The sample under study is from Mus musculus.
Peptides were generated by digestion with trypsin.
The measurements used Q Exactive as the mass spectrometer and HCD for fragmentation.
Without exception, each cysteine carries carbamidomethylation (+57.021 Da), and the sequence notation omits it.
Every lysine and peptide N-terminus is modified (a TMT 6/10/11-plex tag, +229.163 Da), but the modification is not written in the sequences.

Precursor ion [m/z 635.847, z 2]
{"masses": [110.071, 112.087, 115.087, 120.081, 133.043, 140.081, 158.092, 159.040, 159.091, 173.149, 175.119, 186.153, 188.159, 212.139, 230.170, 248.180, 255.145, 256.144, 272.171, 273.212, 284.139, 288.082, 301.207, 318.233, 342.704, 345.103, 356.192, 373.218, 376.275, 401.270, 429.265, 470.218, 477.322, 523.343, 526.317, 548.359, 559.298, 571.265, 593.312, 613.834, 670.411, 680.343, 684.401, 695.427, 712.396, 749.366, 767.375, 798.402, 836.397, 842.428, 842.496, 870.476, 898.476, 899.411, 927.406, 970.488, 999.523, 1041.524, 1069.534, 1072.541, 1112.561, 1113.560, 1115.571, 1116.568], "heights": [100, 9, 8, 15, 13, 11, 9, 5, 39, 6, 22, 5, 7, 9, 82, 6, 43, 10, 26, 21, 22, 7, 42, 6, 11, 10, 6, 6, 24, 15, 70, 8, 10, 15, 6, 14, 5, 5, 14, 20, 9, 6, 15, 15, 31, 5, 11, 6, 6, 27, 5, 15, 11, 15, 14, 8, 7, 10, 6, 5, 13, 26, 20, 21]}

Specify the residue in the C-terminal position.
R = arginine.

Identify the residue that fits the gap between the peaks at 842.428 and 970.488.
Difference 128.060, in line with glutamine (Q) (residue mass 128.059).

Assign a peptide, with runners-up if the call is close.
AQPWWTPR (0.99)

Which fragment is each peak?
m/z 175.119: y1
m/z 272.171: y2
m/z 373.218: y3
m/z 559.298: y4
m/z 842.428: y6
m/z 970.488: y7
m/z 301.207: b1
m/z 429.265: b2
m/z 526.317: b3
m/z 712.396: b4
m/z 898.476: b5
m/z 999.523: b6
m/z 158.092: y1-NH3
m/z 255.145: y2-NH3
m/z 356.192: y3-NH3
m/z 273.212: a1
m/z 401.270: a2
m/z 684.401: a4
m/z 870.476: a5
m/z 470.218: int(PWW)
m/z 571.265: int(PWWT)
m/z 112.087: imm. R-NH3
m/z 159.091: imm. W
m/z 230.170: cleaved tag